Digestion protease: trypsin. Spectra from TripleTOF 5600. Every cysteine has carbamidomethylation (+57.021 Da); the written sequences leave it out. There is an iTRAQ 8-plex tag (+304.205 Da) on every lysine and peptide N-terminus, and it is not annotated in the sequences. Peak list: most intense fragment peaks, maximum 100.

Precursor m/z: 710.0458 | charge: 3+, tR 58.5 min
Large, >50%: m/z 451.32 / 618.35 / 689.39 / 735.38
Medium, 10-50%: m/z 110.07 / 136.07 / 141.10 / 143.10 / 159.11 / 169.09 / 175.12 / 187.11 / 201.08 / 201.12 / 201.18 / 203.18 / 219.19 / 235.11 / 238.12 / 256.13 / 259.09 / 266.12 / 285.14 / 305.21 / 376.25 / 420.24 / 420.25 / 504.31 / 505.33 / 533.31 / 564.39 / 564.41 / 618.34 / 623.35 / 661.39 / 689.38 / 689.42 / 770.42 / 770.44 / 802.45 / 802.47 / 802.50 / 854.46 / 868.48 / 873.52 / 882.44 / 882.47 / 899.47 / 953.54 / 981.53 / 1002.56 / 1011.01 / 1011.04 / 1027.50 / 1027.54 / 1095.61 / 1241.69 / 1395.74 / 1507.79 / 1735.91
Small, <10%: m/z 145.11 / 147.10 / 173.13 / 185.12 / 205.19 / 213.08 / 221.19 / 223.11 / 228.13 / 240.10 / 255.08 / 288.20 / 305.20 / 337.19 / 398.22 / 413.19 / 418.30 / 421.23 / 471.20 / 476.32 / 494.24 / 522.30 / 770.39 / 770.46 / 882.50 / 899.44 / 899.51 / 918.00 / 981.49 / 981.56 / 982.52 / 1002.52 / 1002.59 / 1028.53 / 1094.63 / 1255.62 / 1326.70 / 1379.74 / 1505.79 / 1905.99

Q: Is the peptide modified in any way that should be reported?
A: Negative.

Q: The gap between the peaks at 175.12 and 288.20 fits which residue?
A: Measured gap 113.08 versus residue mass 113.08: a match to leucine or isoleucine (L/I).

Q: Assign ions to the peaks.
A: 175.12 (y1); 288.20 (y2); 305.21 (tag ion); 376.25 (b1); 476.32 (a2); 504.31 (b2); 522.30 (y4); 618.35 (b3); 623.35 (y5); 661.39 (a4); 689.39 (b4); 770.42 (y6); 802.47 (b5); 873.52 (b6); 882.44 (y7-NH3); 899.47 (y7); 1002.56 (b7); 1027.50 (y8); 1255.62 (y10); 1505.79 (b11)

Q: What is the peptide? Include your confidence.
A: AQNALAEVQEFTSFLR
Est. probability: 99%